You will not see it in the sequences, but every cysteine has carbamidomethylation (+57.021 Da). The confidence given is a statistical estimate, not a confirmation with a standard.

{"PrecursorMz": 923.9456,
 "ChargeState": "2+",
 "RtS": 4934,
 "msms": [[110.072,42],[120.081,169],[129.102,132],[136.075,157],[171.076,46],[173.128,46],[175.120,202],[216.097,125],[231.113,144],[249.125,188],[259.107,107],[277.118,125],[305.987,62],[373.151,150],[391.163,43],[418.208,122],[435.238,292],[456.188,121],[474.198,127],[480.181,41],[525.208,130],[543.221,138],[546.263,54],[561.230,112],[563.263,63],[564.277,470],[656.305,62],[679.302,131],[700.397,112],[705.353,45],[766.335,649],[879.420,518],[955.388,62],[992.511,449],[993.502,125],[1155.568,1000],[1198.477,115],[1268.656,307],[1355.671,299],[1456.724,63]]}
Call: EFNTSIYLISDEPYR (99%)
Chemical formula: C84H123N19O28
Theoretical neutral mass: 1845.8785 Da
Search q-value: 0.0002
Source protein: Aminotransferase (CD630_28280, Q183R4)
Residues: 207-221
Protein's organism: Clostridioides difficile
Peak assignments: 120.08: immonium F | 136.08: immonium Y | 175.12: y(1) | 216.10: internal NT | 249.13: a(2) | 259.11: b(2)-18 | 277.12: b(2) | 373.15: b(3)-18 | 391.16: b(3) | 418.21: y(3)-17 | 435.24: y(3) | 474.20: b(4)-18 | 546.26: y(4)-18 | 561.23: b(5)-18 | 564.28: y(4) | 679.30: y(5) | 766.34: y(6) | 879.42: y(7) | 992.51: y(8) | 1155.57: y(9) | 1268.66: y(10) | 1355.67: y(11) | 1456.72: y(12)

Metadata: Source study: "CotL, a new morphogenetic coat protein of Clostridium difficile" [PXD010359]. Taxonomy: Clostridioides difficile 630. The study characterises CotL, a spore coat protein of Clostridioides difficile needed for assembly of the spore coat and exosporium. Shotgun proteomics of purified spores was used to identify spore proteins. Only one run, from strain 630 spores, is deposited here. The sample: strain: 630; material: spores; extract: total spore proteins, urea 8 M. The proteins had been digested by trypsin. Note that the data were acquired on Q Exactive HF with HCD fragmentation.